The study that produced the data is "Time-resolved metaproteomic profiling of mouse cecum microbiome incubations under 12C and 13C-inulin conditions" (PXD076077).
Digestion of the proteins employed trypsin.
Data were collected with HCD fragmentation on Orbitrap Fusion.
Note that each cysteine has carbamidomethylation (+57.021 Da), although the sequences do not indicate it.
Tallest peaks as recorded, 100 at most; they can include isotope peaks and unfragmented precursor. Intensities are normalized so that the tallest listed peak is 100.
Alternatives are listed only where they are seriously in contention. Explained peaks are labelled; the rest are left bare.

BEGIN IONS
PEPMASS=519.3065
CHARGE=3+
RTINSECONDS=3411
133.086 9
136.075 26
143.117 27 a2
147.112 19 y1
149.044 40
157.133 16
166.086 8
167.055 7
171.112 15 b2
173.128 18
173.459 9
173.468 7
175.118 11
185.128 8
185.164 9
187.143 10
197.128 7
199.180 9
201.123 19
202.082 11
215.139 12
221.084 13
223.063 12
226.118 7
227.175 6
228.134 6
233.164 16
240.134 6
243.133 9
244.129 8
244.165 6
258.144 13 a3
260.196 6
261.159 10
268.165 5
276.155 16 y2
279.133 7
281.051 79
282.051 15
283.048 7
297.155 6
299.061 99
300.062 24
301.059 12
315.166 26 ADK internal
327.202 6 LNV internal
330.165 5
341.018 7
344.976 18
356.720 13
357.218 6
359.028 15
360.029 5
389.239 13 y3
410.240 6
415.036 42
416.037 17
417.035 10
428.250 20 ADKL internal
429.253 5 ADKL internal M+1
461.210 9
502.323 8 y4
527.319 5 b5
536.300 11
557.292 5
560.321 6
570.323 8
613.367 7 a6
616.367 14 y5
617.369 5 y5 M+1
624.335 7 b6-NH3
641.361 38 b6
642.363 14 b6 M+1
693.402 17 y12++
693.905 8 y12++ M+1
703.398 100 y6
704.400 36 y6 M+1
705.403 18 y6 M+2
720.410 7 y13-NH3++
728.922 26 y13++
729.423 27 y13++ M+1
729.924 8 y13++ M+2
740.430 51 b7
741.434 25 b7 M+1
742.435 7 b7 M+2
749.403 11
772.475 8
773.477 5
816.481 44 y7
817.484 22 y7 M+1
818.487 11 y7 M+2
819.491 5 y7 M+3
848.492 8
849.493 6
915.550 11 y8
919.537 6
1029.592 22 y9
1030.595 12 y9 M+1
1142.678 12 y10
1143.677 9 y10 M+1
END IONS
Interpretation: VADKLNVISNLLEK (confidence 99%)
PTMs: none; Formula: C69H122N18O22; Calculated mass: 1554.8981 Da; Mass error: -0.3 ppm; Bonds covered: 12 of 13; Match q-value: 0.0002; Neutral mass: 1554.898 Da; Residues whose order the peaks leave open: D3-K4